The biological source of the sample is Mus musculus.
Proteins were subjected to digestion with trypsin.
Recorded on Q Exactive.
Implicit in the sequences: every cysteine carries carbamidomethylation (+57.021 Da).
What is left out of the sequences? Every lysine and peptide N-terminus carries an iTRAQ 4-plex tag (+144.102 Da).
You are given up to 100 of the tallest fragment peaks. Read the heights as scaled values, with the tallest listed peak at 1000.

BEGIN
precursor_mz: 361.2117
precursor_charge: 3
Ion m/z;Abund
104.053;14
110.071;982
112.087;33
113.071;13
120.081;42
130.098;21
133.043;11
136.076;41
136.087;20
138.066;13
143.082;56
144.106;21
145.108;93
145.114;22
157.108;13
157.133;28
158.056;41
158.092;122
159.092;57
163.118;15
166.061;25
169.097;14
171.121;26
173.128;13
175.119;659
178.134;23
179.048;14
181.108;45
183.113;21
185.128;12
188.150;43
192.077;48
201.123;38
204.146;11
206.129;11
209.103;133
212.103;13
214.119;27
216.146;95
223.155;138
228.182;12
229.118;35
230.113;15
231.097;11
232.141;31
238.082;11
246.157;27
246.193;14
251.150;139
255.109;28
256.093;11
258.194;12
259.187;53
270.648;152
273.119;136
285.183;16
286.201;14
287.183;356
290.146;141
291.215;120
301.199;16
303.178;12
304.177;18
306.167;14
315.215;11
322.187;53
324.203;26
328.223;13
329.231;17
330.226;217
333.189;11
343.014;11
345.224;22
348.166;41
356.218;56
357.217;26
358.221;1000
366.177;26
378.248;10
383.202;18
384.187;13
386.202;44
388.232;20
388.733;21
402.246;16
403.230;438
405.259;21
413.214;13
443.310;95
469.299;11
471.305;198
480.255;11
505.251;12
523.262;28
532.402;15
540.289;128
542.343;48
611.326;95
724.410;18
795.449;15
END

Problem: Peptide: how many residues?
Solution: 9 residues in total.

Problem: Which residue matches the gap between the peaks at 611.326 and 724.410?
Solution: Here the gap is 113.084, a match for leucine or isoleucine (L/I) with its residue mass of 113.084.

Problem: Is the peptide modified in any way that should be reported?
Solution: Negative.

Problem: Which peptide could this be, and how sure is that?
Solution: AAALAHLDR [0.99]

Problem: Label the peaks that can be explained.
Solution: 358.221: b3, 110.071: immonium H, 175.119: y1, 403.230: y3, 287.183: b2, 330.226: a3, 471.305: b4, 270.648: y4^2, 290.146: y2, 251.150: internal HL, 223.155: internal HL-CO, 273.119: y2-NH3, 209.103: internal AH, 540.289: y4, 158.092: y1-NH3, 611.326: y5, 216.146: b1, 443.310: a4, 145.108: cleaved tag, 143.082: internal AA, 259.187: a2, 322.187: internal LAH, 542.343: b5, 181.108: internal AH-CO, 386.202: y3-NH3, 188.150: a1, 201.123: internal LD-CO, 229.118: internal LD, 112.087: immonium R-NH3, 157.133: internal AL-CO, 523.262: y4-NH3, 366.177: internal HLD, 724.410: y6, 795.449: y7, 306.167: y5^2, 157.108: y1-H2O, 185.128: internal AL

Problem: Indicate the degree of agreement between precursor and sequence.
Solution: Referenced to the computed m/z of 361.2127, the error is -2.7 ppm.

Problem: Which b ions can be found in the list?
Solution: b1, b2, b3, b4 and b5.